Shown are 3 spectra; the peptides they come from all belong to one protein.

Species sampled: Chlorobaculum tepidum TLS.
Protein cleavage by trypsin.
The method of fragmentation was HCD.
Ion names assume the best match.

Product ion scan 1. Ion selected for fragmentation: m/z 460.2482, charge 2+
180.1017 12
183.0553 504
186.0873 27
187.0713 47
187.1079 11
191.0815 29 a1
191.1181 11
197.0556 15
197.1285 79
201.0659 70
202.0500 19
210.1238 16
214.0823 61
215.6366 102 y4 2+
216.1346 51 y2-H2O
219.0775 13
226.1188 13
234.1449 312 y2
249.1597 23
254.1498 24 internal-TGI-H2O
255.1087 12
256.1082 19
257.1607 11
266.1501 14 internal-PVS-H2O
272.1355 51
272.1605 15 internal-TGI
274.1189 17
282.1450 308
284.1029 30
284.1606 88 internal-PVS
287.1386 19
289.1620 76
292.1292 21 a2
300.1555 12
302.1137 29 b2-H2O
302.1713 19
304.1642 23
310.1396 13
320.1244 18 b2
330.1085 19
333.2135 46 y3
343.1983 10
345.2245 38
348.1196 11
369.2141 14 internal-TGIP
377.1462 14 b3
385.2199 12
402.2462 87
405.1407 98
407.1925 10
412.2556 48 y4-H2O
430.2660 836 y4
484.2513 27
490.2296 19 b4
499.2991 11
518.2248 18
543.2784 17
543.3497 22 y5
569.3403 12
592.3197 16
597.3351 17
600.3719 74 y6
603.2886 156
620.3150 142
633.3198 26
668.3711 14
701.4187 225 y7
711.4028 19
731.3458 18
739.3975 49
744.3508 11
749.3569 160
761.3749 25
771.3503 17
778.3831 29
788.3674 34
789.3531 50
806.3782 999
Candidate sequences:
1. W(diox)TGIPVSK, very likely

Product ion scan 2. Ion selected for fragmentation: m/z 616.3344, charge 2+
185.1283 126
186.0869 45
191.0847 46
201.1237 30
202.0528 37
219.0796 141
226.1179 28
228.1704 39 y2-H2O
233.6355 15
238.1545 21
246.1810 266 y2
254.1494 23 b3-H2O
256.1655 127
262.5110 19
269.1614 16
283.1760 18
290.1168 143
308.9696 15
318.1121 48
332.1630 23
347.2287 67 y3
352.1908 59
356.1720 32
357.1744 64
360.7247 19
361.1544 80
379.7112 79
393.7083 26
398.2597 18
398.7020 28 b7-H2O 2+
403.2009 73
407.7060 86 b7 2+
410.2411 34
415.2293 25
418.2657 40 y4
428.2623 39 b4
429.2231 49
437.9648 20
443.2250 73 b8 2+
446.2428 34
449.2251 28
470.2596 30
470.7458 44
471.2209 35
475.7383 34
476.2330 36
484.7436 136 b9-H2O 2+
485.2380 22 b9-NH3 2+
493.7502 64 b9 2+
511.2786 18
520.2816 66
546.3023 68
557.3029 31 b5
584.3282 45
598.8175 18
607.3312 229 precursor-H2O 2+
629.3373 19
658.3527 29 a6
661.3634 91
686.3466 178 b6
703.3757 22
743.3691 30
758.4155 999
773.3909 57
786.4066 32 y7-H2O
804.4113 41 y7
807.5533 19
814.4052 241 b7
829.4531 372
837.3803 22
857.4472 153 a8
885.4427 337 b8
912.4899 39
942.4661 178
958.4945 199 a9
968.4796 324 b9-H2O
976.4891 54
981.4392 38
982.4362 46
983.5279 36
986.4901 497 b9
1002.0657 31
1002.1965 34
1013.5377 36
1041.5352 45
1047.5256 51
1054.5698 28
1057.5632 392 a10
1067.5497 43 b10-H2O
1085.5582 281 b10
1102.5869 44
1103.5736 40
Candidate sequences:
1. ASLREEQATVK, near certain

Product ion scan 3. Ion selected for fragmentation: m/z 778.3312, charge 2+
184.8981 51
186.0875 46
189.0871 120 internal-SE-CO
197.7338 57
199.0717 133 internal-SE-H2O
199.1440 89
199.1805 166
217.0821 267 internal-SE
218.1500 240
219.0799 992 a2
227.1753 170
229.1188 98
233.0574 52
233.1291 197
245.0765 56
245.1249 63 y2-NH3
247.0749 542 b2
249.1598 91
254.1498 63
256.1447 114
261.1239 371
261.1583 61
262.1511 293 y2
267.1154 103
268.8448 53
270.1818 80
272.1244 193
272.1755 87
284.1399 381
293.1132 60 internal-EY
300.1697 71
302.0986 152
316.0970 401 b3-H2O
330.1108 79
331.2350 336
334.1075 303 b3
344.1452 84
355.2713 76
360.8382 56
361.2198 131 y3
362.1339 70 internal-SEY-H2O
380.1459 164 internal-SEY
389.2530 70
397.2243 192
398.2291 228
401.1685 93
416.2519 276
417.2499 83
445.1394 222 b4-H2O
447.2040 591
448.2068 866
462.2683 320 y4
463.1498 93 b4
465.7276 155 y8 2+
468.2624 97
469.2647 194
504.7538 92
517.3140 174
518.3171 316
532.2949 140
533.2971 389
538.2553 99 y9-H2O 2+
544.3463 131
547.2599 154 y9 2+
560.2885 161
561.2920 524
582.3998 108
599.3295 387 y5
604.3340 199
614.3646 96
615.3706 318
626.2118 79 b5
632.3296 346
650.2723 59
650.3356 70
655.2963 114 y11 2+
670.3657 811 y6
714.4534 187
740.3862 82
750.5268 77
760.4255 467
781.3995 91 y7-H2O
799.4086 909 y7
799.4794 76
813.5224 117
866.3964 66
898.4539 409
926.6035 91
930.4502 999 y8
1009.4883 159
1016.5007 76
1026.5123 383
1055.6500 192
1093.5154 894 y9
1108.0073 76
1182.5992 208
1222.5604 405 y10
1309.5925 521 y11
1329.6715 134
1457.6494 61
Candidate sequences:
1. DMSEYMEAHTVSR, near certain

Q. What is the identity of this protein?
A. Probable chaperone protein ClpB 1 (clpB1, Q8KG79).

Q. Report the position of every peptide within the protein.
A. ASLREEQATVK (18-28), WTGIPVSK (116-123), DMSEYMEAHTVSR (206-218).

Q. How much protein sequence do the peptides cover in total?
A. covered=32; length=438 residues; coverage=7%